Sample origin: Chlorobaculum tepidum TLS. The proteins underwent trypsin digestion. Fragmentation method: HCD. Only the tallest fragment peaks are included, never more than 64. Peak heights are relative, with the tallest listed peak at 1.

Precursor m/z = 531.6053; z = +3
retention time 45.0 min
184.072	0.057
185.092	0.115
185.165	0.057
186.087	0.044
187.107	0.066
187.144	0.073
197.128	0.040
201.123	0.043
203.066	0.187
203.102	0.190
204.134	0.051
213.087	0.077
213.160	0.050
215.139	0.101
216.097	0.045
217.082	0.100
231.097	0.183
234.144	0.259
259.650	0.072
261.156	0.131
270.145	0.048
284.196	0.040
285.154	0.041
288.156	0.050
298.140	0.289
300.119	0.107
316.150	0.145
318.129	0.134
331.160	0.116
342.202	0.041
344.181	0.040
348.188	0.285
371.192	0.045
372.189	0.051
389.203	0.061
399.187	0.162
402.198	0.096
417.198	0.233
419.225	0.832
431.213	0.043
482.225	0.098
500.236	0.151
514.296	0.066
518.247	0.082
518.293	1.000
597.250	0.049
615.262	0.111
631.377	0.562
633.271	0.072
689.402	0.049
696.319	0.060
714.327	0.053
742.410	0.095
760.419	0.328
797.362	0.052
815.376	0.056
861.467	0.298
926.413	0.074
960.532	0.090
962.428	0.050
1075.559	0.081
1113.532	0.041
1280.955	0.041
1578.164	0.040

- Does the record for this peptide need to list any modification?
  No, there is none to report.

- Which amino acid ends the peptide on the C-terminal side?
  K (lysine).

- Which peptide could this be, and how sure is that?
  1. DSLTTDVTEIVANSK	high, 99%

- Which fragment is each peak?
  185.092: internal TT-H2O, 185.165: internal IV-CO, 186.087: internal AN, 187.144: internal LT-CO, 197.128: internal LT-H2O, 201.123: internal SL, 203.066: b2, 203.102: internal TT, 213.087: internal TE-H2O, 213.160: internal IV, 215.139: internal LT, 217.082: internal TD, 231.097: internal TE, 234.144: y2, 259.650: y5++, 284.196: internal IVA, 285.154: internal VAN, 288.156: a3, 298.140: b3-H2O, 300.119: internal TTD-H2O, 316.150: b3, 318.129: internal TTD, 331.160: y3-NH3, 342.202: internal EIV, 344.181: internal TEI, 348.188: y3, 372.189: internal VANS, 389.203: a4, 399.187: b4-H2O, 402.198: y4-NH3, 417.198: b4, 419.225: y4, 431.213: internal LTTD, 500.236: b5-H2O, 518.247: b5, 518.293: y5, 615.262: b6-H2O, 631.377: y6, 633.271: b6, 714.327: b7-H2O, 742.410: y7-H2O, 760.419: y7, 815.376: b8-H2O, 861.467: y8, 960.532: y9, 962.428: b9, 1075.559: y10

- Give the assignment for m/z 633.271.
  Ion: b6. m/z: 633.271. Corresponds to the first 6 residues (DSLTTD), charge 1+.

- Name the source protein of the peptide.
  Ribonuclease G (cafA, Q8KAA6), residues 280 to 294.

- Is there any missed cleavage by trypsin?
  Missed sites: 0.